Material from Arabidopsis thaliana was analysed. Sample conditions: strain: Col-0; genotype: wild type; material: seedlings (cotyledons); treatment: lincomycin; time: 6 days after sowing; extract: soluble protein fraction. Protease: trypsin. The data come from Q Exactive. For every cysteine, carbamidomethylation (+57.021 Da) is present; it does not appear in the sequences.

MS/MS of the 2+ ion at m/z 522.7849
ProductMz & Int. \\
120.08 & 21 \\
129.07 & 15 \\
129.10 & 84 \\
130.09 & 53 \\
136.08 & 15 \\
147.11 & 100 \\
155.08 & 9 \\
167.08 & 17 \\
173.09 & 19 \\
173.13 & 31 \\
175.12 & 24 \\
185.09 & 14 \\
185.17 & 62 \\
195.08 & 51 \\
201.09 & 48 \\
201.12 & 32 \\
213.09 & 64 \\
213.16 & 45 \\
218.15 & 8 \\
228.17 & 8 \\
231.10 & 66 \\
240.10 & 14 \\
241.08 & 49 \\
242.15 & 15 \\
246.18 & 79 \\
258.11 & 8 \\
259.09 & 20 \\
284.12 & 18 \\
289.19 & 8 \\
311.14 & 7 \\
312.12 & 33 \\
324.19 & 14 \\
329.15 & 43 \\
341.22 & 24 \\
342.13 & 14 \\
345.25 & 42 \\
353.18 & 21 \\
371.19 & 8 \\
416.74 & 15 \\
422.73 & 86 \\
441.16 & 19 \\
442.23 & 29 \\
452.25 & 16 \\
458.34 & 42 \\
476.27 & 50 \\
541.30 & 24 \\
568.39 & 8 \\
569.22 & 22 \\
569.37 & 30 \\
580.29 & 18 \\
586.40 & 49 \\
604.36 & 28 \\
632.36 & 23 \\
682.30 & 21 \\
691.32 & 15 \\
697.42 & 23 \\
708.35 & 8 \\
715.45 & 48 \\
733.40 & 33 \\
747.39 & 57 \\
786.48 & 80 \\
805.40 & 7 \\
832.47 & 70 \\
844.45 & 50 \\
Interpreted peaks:
  147.11 y1 +K
  218.15 y2 +A
  289.19 y3 +A
  632.36 y6 +ETL
  747.39 y7 +D
  844.45 y8 +P
  422.73 y8++
  201.12 b2 +LS
  129.10 y1-H2O
  130.09 y1-NH3
  173.13 a2
  342.13 int PDE
Match: LSPDETLAAK
Posterior probability: 95%
Modifications: none
Elemental formula: C45H77N11O17
Calculated mass: 1043.5499 Da
Precursor error: +5.1 ppm
Share of listed intensity explained: 26%
Cleavages seen: 6 of 9
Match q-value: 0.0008
Order not shown by the fragments: L1-S2, E5-L7
Apparently also in the isolation window: EEAEQLVVK (2+, m/z 522.78): y2 246.18, b2 259.09, y3 345.25, y4 458.34, y5 586.40, y7 786.48